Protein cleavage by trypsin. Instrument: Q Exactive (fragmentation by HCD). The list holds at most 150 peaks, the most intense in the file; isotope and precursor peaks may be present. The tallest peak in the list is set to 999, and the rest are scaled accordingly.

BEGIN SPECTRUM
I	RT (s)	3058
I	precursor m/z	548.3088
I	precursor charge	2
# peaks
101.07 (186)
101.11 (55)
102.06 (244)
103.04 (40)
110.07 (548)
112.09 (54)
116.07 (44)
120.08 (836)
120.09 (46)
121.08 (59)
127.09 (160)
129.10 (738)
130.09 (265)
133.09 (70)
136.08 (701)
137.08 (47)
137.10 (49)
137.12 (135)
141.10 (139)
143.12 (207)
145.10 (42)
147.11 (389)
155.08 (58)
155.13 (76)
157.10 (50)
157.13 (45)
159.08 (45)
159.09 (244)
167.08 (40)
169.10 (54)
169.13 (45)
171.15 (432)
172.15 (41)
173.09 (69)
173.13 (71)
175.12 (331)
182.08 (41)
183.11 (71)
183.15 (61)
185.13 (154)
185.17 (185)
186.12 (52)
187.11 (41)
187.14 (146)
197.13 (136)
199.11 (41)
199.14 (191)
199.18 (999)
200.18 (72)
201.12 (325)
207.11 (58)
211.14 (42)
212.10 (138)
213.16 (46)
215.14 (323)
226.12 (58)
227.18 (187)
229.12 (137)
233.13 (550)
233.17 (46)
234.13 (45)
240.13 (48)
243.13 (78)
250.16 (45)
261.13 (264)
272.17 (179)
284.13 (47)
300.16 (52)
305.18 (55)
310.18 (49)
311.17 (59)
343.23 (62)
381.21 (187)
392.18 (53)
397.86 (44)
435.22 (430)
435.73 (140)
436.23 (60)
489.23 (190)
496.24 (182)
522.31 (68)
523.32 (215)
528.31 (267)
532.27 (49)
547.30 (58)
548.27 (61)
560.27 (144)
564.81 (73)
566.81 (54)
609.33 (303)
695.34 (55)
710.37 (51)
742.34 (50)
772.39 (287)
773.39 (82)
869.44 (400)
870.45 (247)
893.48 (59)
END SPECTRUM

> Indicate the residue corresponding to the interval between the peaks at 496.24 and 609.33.
The gap comes to 113.09. The residue that fits is leucine or isoleucine (L/I), residue mass 113.08.

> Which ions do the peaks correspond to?
y1 +K 147.11; y2 +Y 310.18; y3 +A 381.21; y4 +D 496.24; y5 +L 609.33; y6 +Y 772.39; y7 +P 869.44; y7(2+) 435.22; b2 +II 227.18; y1-H2O 129.10; y1-NH3 130.09; a2 199.18; int LDA 300.16; int YLD 392.18; int PYLD 489.23; int PYLDA 560.27; imm K 101.11; imm Y 136.08; imm Y M+1 137.08; a2 M+1 200.18; y7(2+) M+1 435.73; y7(2+) M+2 436.23; y6 M+1 773.39; y7 M+1 870.45

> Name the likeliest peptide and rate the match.
IIPYLDAYK
Certainty: 99%

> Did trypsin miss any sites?
Missed sites: 0.

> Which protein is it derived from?
Rho GTPase-activating protein 5 (ARHGAP5, Q13017, Homo sapiens), residues 255 to 263.